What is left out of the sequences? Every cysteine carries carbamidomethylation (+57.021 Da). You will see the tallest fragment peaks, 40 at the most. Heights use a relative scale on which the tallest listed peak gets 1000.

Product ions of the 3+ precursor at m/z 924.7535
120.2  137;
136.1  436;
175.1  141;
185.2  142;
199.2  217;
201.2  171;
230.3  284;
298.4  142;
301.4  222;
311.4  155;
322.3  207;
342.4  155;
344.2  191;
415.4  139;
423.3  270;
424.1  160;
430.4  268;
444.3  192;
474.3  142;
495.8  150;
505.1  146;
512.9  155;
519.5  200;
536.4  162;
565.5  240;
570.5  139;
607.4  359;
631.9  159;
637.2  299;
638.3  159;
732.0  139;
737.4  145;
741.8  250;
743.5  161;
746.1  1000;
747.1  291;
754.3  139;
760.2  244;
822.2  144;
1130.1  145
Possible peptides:
#1 NDAESSGVLYSSAPTYFCGQTLTFR via the M+1 peak (0.45)
#2 NDAESSGVLYSSAPTYFCGQ(deam)TLTFR (0.25)
The 1 Da shift has two readings: isotope or deamidation.
Neutral mass: 2771.239 Da (M+1 peak)
Fragment matches for the leading candidate: 746.1: y12++; 136.1: immonium Y; 230.3: b2; 423.3: y3; 430.4: b4; 760.2: b8; 565.5: y9++; 301.4: b3; 322.3: y2; 536.4: y4; 743.5: b8-NH3; 822.2: b16++; 175.1: y1; 120.2: immonium F

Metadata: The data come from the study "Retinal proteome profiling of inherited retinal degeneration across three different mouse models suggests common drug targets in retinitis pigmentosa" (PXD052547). The sample material stems from Mus musculus. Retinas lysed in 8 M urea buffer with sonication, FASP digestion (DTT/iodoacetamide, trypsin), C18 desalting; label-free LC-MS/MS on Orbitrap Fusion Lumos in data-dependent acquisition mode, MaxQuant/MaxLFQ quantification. Experimental condition: material: retina; genotype: RhoP23H/WT heterozygous; health: retinitis pigmentosa model (autosomal dominant). Cleavage enzyme: trypsin. Instrument = Orbitrap Fusion Lumos; fragmentation = HCD. Expect fragment mass errors of up to 0.5 m/z.